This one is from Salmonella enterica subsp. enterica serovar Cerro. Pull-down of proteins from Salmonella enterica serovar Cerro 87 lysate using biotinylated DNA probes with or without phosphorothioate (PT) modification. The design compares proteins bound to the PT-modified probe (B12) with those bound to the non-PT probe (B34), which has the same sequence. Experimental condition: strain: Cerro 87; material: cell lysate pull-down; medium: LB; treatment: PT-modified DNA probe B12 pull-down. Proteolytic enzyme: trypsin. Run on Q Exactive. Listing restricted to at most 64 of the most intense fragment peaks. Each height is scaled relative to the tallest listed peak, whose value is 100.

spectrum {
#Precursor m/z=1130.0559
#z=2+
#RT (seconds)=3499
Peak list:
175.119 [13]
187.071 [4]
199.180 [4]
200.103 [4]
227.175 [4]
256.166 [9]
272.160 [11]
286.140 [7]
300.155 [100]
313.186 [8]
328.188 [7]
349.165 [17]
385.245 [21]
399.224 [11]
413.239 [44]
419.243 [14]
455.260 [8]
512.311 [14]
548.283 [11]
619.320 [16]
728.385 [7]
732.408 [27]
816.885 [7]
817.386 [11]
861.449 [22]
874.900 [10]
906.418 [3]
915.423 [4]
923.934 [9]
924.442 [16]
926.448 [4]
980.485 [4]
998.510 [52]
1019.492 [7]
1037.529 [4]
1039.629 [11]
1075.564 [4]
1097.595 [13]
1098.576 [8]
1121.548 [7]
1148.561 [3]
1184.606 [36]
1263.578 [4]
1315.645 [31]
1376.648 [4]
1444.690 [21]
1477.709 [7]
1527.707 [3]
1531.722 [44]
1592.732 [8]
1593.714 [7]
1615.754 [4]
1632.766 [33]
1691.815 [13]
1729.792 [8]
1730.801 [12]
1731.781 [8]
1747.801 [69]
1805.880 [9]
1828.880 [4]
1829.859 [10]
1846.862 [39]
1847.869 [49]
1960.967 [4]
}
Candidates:
1. ADLIVDTSEMSVHELAEMLR (secure, 99%)
Chemical formula: C95H159N25O34S2 | Precursor mass error: +2.2 ppm | Intensity explained: 82% | Precursor neutral mass: 2258.097 Da
Identified fragments: [(300.155, "b3"), (1747.801, "y15"), (998.510, "y8"), (1847.869, "y16 isotope"), (413.239, "b4"), (1531.722, "y13"), (1846.862, "y16"), (1184.606, "y10"), (1632.766, "y14"), (1315.645, "y11"), (732.408, "y6"), (861.449, "y7"), (385.245, "a4"), (1444.690, "y12"), (619.320, "y5"), (924.442, "y16++ isotope"), (419.243, "y3"), (512.311, "b5"), (1097.595, "y9"), (175.119, "y1"), (1730.801, "y15-NH3"), (548.283, "y4"), (272.160, "a3"), (817.386, "y14++ isotope"), (1829.859, "y16-NH3"), (923.934, "y16++"), (1729.792, "y15-H2O"), (728.385, "b7"), (816.885, "y14++"), (1121.548, "prec-NH3++"), (328.188, "IVD internal"), (199.180, "LI-CO internal"), (1828.880, "y16-H2O"), (187.071, "b2"), (227.175, "LI internal"), (1615.754, "y14-NH3"), (980.485, "y17++"), (926.448, "b9-H2O"), (915.423, "y16-NH3++"), (1527.707, "b14")]